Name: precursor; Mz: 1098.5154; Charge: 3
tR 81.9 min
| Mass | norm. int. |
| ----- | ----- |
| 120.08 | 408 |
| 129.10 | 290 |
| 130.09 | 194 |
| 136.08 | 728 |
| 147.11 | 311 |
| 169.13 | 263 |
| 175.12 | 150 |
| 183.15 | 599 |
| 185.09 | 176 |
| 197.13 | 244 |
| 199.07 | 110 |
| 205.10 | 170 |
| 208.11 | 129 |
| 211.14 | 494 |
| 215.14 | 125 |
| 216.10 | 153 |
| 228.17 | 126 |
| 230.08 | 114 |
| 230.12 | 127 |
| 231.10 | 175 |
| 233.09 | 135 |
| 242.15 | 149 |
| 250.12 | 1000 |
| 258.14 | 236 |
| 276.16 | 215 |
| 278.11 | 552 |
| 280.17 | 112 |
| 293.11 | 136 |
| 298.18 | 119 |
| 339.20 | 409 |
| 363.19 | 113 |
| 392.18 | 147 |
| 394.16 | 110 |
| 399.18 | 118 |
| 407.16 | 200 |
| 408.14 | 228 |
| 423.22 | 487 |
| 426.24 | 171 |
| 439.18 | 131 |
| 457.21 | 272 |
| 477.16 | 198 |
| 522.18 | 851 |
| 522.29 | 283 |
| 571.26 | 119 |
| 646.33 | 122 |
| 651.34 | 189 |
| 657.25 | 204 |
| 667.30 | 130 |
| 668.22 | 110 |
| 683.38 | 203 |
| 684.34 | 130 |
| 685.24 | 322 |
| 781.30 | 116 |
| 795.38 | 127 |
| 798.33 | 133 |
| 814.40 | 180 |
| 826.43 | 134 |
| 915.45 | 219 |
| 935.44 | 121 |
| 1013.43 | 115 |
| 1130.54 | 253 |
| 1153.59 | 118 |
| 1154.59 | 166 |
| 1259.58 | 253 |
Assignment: (cam)-GYEDYLQSPLQPLMDNLESQTYEVFEK (likely, 70%) / anything else (unlikely, 30%)
Measured neutral mass: 3292.524 Da
Assigned peaks: 250.12 -> a2 | 522.18 -> b4 | 136.08 -> Imm-Y | 183.15 -> int. PL-CO | 278.11 -> b2 | 211.14 -> int. PL | 423.22 -> y3 | 339.20 -> int. PLQ | 120.08 -> Imm-F | 685.24 -> b5 | 147.11 -> y1 | 129.10 -> y1-H2O | 522.29 -> y4 | 457.21 -> int. PLMD | 1130.54 -> y9 | 1259.58 -> y10 | 258.14 -> y2-H2O | 408.14 -> int. YED | 915.45 -> y7 | 276.16 -> y2 | 657.25 -> a5 | 407.16 -> b3 | 130.09 -> y1-NH3 | 651.34 -> y5 | 814.40 -> y6 | 185.09 -> int. SP | 426.24 -> int. LQSP | 216.10 -> int. QS | 242.15 -> int. LQ | 392.18 -> int. DYL | 293.11 -> int. YE | 798.33 -> b6 | 684.34 -> int. PLMDNL | 298.18 -> int. SPL | 571.26 -> int. PLMDN | 230.08 -> int. DN | 280.17 -> int. SPL-H2O | 394.16 -> int. TYE

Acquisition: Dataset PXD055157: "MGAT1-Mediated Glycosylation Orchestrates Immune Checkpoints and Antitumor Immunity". The sample derives from Homo sapiens. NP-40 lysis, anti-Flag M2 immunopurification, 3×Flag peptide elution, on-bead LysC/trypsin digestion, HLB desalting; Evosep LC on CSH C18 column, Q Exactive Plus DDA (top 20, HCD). Protein digestion was performed with trypsin. The mass spectrometer used was Q Exactive Plus, with HCD as the fragmentation method.